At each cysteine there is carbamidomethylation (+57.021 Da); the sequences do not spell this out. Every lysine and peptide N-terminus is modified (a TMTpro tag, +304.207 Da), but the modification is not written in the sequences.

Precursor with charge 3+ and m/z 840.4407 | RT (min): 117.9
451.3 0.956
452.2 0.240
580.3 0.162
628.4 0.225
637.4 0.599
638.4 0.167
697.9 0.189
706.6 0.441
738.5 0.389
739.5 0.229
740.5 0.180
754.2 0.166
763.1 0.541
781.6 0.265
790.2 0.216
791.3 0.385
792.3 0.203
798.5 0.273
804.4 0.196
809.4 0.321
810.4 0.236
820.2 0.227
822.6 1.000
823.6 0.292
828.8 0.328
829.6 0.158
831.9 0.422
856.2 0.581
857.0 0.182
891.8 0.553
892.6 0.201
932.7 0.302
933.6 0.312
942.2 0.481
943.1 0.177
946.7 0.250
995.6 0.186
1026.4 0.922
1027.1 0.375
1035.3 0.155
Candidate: SSTPN(deam)GYDNGIIWATWK
Probability correct: 55%
Other possibilities: SSTPNGYDN(deam)GIIWATWK [40%]
Source protein: Fibrinogen gamma chain (Fgg, P02680)
Location: 383-399
Taxon: Rattus norvegicus
Fragment ions (top candidate):
y1	451.3
y2	637.4
y3	738.5
y4	809.4
y5	995.6
b3	580.3
b11++	706.6
b12++	763.1
b13++	856.2
b14++	891.8
b15++	942.2
b16++	1035.3
y1 iso1	452.2
y2 iso1	638.4
y3 iso1	739.5

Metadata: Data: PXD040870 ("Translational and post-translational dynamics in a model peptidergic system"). organism=Rattus norvegicus. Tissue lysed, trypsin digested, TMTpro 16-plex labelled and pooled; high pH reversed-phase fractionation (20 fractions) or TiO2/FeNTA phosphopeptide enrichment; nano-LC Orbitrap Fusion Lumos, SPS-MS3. Sample details: strain: Sprague Dawley; material: supraoptic nucleus (neuronal cell bodies); group: treatments mixed within TMT plex: control and 48 h water deprivation; fraction: 12. Proteolysis was carried out with trypsin. Instrument: Orbitrap Fusion Lumos (fragmentation by CID). Fragment m/z values are accurate only to about 0.5.